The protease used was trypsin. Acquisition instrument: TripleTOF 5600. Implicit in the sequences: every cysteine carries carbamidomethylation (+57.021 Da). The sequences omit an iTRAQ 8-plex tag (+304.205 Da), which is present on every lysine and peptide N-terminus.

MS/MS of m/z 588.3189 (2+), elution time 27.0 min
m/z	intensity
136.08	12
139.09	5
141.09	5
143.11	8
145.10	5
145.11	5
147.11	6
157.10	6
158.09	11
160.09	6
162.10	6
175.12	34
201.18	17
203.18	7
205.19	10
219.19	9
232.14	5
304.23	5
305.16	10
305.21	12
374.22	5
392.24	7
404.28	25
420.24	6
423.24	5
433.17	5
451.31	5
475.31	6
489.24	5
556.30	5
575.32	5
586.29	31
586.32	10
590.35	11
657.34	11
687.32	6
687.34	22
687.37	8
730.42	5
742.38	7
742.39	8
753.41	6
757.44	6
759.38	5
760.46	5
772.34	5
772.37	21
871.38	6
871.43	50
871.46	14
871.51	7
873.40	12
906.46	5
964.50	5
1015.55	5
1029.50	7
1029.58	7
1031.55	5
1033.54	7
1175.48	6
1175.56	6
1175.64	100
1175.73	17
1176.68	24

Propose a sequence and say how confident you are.
VADYTFR
Match probability: 0.98

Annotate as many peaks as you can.
136.08 is imm(Y), 158.09 is y1-NH3, 175.12 is y1, 305.16 is y2-NH3, 305.21 is intact tag, 404.28 is b1, 423.24 is y3, 475.31 is b2, 586.29 is y4, 590.35 is b3, 753.41 is b4, 772.37 is y6, 1175.64 is p

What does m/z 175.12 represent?
The peak at m/z 175.12 is the ion y1, which here means the last residue (R), charge 1+.

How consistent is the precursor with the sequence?
Theoretical m/z = 588.3217, thus error = -4.8 ppm.

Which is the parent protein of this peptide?
N-acylglucosamine 2-epimerase (RENBP, A0ABI7VT83), residues 374 to 380.

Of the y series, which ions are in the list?
y1, y3, y4 and y6.